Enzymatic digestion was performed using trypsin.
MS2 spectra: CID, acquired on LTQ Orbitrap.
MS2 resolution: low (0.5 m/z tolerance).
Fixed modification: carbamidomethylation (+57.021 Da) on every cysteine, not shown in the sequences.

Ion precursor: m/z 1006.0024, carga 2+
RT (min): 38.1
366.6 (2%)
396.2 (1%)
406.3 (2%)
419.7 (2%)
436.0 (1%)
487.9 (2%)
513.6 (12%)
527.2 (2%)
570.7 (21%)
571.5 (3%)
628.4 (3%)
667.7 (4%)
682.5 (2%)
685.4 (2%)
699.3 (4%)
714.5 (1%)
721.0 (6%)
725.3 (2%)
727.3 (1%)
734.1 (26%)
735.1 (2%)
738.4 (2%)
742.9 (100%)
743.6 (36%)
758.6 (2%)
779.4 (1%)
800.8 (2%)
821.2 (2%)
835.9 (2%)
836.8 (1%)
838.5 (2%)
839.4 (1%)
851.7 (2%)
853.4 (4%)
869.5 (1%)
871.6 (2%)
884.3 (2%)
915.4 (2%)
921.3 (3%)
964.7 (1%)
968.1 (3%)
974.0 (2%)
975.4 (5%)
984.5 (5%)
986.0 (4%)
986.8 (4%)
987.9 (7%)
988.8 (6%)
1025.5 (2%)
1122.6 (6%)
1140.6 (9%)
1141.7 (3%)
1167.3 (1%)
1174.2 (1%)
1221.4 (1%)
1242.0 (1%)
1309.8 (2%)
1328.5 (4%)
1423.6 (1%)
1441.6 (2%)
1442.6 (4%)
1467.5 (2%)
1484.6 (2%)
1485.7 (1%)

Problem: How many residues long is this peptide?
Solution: The peptide has 19 residues.

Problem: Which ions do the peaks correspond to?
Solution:
699.3 y5
1140.6 y9
570.7 y9^2+
628.4 y10^2+ +D
742.9 y13^2+ +GTA
1441.6 b15
838.5 y6-NH3
1122.6 y9-H2O
734.1 y13-H2O^2+
853.4 b10-H2O
839.4 y6-NH3 isotope
1141.7 y9 isotope

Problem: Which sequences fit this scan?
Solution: VAGLADGTADDAVREFFTR [0.99]

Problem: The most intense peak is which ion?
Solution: m/z 742.9 is due to y13^2+, that is, the last 13 residues (GTADDAVREFFTR), charge 2+.

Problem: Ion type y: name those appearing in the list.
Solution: y5, y9, y10 and y13.

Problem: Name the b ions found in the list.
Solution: b15.

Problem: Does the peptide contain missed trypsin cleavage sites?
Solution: The peptide has 1, after R14.